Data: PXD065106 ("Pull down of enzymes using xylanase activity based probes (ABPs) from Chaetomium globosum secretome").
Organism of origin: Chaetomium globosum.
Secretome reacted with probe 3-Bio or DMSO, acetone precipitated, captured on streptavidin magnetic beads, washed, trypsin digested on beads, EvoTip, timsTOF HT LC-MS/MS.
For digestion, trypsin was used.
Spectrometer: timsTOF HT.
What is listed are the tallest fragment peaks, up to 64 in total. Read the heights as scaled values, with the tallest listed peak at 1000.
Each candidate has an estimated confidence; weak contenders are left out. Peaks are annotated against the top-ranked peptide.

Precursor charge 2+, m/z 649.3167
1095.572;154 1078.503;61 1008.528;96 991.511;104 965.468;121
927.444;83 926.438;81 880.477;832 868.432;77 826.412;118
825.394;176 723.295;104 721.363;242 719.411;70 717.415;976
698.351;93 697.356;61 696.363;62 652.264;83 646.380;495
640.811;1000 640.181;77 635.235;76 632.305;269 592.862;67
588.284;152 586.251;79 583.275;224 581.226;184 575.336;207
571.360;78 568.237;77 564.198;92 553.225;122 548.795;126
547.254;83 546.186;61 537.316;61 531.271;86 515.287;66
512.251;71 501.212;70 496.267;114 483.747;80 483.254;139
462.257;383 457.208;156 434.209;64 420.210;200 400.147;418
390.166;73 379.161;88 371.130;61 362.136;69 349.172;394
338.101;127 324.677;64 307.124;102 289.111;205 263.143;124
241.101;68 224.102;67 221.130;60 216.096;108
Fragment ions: 349.172 = y_3 +SDK, 462.257 = y_4 +L, 575.336 = y_5 +I, 646.380 = y_6 +A, 717.415 = y_7 +A, 880.477 = y_8 +Y, 1008.528 = y_9 +Q, 1095.572 = y_10 +S, 581.226 = b_5, 652.264 = b_6 +A, 723.295 = b_7 +A, 991.511 = y_9-NH3, 496.267 = y_9-NH3²⁺, 400.147 = b_4-H2O, 564.198 = b_5-NH3, 635.235 = b_6-NH3, 553.225 = a_5, 640.811 = precursor-NH3²⁺, 216.096 = int(SQ), 379.161 = int(SQY)
Call: SDSQYAAILSDK
Chance of being right: 99%
Other candidates: nothing close
Error: -0.7 ppm
Matched intensity: 57%
Backbone bonds with an ion: 8 of 11
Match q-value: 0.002
Protein: Beta-xylanase (CHGG_00030, Q2HIC4)
Precursor neutral mass: 1296.619 Da